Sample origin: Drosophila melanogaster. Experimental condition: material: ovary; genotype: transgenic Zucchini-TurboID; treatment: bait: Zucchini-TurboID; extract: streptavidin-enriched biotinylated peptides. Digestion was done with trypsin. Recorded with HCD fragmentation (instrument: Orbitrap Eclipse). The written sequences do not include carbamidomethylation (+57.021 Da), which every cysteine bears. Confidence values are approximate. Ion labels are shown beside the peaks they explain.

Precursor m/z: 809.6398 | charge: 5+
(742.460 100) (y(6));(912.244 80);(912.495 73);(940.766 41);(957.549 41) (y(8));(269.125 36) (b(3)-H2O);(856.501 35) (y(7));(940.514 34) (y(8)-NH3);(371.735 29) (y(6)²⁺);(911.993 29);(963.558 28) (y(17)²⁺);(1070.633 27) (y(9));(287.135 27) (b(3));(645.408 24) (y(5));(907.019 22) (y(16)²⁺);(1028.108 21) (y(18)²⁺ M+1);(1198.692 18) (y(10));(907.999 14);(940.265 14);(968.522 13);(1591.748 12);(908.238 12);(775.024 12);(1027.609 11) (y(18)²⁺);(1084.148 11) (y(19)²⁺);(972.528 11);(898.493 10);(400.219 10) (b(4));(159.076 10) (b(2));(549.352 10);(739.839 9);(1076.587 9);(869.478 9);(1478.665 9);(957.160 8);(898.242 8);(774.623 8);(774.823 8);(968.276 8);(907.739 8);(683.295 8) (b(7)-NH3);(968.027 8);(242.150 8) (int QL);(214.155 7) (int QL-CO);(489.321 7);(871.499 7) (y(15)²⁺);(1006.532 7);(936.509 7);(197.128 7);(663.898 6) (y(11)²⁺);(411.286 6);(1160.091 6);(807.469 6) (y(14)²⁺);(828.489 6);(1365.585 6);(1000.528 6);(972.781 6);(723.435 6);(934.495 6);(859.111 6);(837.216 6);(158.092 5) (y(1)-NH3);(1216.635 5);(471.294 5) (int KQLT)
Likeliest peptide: GTQLGNENSRVYNEMAIIKIAQSTVKQLTNPPLIFR
Assignment confidence: fairly high
Not ruled out: none close
Mods: none
Calculated monoisotopic mass: 4043.1626 Da
Intensity explained: 51%
Bond coverage: 16 of 35
Order not shown by the fragments: G1-T2, G5-I17, S23-V25, P32-R36